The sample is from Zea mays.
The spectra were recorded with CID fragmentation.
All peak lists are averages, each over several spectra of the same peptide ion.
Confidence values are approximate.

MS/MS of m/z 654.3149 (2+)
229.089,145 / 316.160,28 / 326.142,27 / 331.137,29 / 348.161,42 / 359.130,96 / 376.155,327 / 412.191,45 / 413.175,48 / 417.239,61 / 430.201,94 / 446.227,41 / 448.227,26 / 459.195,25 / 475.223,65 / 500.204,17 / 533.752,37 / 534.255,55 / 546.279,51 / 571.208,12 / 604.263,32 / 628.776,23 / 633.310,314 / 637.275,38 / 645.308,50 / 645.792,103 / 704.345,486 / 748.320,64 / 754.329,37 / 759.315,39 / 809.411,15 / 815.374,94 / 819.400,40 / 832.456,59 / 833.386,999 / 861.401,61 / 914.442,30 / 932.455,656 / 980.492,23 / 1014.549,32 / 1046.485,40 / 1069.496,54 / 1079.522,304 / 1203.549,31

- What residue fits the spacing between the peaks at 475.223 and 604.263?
  A difference of 129.040 is observed; it matches glutamate (E), residue mass 129.043.

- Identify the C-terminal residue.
  Residue: arginine (R).

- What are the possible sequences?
  NNFVEASELER
Probability correct: 99%

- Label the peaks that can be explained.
  m/z 229.089: b2
m/z 348.161: a3
m/z 359.130: b3-NH3
m/z 376.155: b3
m/z 417.239: y3
m/z 459.195: int(SELE)
m/z 475.223: b4
m/z 546.279: y4
m/z 604.263: b5
m/z 633.310: y5
m/z 645.792: parent-NH3++
m/z 704.345: y6
m/z 815.374: y7-H2O
m/z 833.386: y7
m/z 914.442: y8-H2O
m/z 932.455: y8
m/z 1079.522: y9

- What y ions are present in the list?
  y3, y4, y5, y6, y7, y8 and y9.

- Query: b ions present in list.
  b2, b3, b4 and b5.